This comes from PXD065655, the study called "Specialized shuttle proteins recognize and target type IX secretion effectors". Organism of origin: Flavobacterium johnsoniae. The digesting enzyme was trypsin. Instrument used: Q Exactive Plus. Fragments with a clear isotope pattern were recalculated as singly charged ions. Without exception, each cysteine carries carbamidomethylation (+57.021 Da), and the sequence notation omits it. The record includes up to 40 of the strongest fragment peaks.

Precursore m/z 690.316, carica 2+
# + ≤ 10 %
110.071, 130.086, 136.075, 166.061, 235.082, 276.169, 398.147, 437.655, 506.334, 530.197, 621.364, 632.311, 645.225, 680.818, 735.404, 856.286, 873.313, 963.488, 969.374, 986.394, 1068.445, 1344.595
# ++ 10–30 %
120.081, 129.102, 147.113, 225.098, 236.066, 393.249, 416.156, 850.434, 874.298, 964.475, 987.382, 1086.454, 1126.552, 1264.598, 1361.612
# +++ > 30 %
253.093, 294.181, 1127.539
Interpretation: DHYNN(+0.98)NDIVFK
Assignment confidence: confident, 98%
Formula: C61H86N16O21 | Bond coverage: 10 of 10 | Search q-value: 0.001 | Protein: Conserved repeat domain protein (Fjoh_3952, A5FCV7) | Precursor neutral mass: 1378.617 Da | Order not shown by the fragments: none
Matched peaks:
imm. H	110.071
imm. F	120.081
y1-H2O	129.102
y1-NH3	130.086
imm. Y	136.075
y1	147.113
a2	225.098
b2-H2O	235.082
b2	253.093
y2-H2O	276.169
y2	294.181
y3	393.249
b3-H2O	398.147
b3	416.156
b7++	437.655
y4	506.334
b4	530.197
y5	621.364
b5	645.225
y6	735.404
y7	850.434
b7-H2O	856.286
b7	874.298
y8	964.475
b8-H2O	969.374
b8	987.382
b9-H2O	1068.445
b9	1086.454
y9	1127.539
y10	1264.598